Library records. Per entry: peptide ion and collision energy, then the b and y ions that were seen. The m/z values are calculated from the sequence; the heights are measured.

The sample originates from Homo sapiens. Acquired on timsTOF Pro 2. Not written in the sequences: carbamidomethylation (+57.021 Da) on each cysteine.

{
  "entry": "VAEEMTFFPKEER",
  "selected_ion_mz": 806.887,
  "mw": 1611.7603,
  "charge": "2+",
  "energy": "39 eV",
  "mz_values": [300.155,304.162,429.198,433.204,561.299,658.352,661.286,805.420,952.489,1053.536,1184.577,1313.620,1438.656,1442.662,1513.699],
  "intensity_values": [51,29,91,71,100,79,61,43,61,59,73,80,33,34,14],
  "assignment": ["b(3)","y(2)","b(4)","y(3)","y(4)","y(5)","b(6)","y(6)","y(7)","y(8)","y(9)","y(10)","b(12)","y(11)","y(12)"]
}

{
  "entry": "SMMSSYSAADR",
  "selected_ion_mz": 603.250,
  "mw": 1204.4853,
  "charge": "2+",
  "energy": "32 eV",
  "mz_values": [219.080,290.146,350.120,361.183,432.220,437.152,519.252,682.315,769.348,856.380,987.420],
  "intensity_values": [20,43,36,17,38,20,81,70,44,100,55],
  "assignment": ["b(2)","y(2)","b(3)","y(3)","y(4)","b(4)","y(5)","y(6)","y(7)","y(8)","y(9)"]
}

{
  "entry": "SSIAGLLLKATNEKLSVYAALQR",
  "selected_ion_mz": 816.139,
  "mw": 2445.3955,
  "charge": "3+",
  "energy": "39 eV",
  "mz_values": [288.155,359.193,416.214,416.262,442.284,487.299,529.298,558.336,574.843,639.364,642.382,696.386,721.399,755.466,770.459,782.428,813.975,820.468,846.476,863.509,903.018,907.500,945.041,954.598,959.560,1016.078,1016.102,1020.584,1044.612,1055.646,1080.131,1136.673,1148.679,1169.689,1277.721,1298.731,1391.764,1492.812,1563.849,1691.944],
  "intensity_values": [38,69,49,21,12,61,25,42,23,10,33,19,73,22,26,28,39,69,24,24,25,100,37,9,35,73,31,9,60,22,44,52,23,10,31,31,11,20,35,9],
  "assignment": ["b(3)","b(4)","b(5)","y(3)","b(9)^2+","y(4)","b(6)","y(5)","y(10)^2+","y(11)^2+","b(7)","y(12)^2+","y(6)","b(8)","b(15)^2+","y(14)^2+","b(16)^2+","y(7)","y(15)^2+","b(17)^2+","y(16)^2+","y(8)","b(18)^2+","b(10)","y(17)^2+","b(20)^2+","y(18)^2+","y(9)","y(19)^2+","b(11)","y(20)^2+","y(21)^2+","y(10)","b(12)","y(11)","b(13)","y(12)","y(13)","y(14)","y(15)"]
}

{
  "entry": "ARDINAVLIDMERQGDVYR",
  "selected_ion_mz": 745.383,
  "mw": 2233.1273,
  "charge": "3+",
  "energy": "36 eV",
  "mz_values": [321.172,338.182,343.172,369.182,437.251,447.233,511.754,570.299,577.275,609.299,634.788,740.405,747.872,797.406,813.425,853.489,889.946,899.449,966.573,1004.002,1030.515,1081.600],
  "intensity_values": [23,41,11,24,51,82,26,10,100,57,10,69,46,26,68,78,40,28,10,41,44,11],
  "assignment": ["b(6)^2+","y(2)","b(3)","y(6)^2+","y(3)","y(7)^2+","y(8)^2+","b(5)","y(9)^2+","y(5)","y(10)^2+","b(7)","y(12)^2+","y(13)^2+","b(14)^2+","b(8)","y(15)^2+","b(16)^2+","b(9)","y(17)^2+","b(18)^2+","b(10)"]
}

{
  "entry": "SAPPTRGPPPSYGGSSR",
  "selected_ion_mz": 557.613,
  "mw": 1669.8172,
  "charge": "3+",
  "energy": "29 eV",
  "mz_values": [382.706,405.691,406.204,431.233,454.217,454.230,463.226,479.759,502.743,609.305,626.289,659.829,661.828,667.352,708.355,713.321,756.881,792.400,810.374,907.427,1004.480,1045.542,1061.501],
  "intensity_values": [32,34,18,28,14,24,46,15,31,23,16,63,26,26,100,12,37,12,10,21,6,6,12],
  "assignment": ["b(8)^2+","y(8)^2+","y(4)","b(9)^2+","y(9)^2+","b(5)","y(5)","b(10)^2+","y(10)^2+","y(12)^2+","y(6)","y(13)^2+","b(14)^2+","b(7)","y(14)^2+","y(7)","y(15)^2+","y(16)^2+","y(8)","y(9)","y(10)","b(11)","y(11)"]
}

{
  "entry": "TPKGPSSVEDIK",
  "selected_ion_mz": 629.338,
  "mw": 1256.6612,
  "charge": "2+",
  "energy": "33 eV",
  "mz_values": [260.197,327.203,375.224,384.224,504.266,655.341,690.367,754.409,874.452,883.452,931.473,998.479,1059.568],
  "intensity_values": [42,81,60,100,21,18,18,89,98,79,65,91,18],
  "assignment": ["y(2)","b(3)","y(3)","b(4)","y(4)","b(7)","y(6)","b(8)","y(8)","b(9)","y(9)","b(10)","y(10)"]
}

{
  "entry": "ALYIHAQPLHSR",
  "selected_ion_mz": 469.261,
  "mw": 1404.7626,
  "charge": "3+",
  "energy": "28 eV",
  "mz_values": [262.151,348.192,399.210,473.254,504.287,512.294,609.347,616.333,737.405,797.430,808.442,945.501],
  "intensity_values": [95,56,98,100,41,80,95,17,17,46,61,41],
  "assignment": ["y(2)","b(3)","y(3)","y(8)^2+","b(9)^2+","y(4)","y(5)","b(11)^2+","y(6)","b(7)","y(7)","y(8)"]
}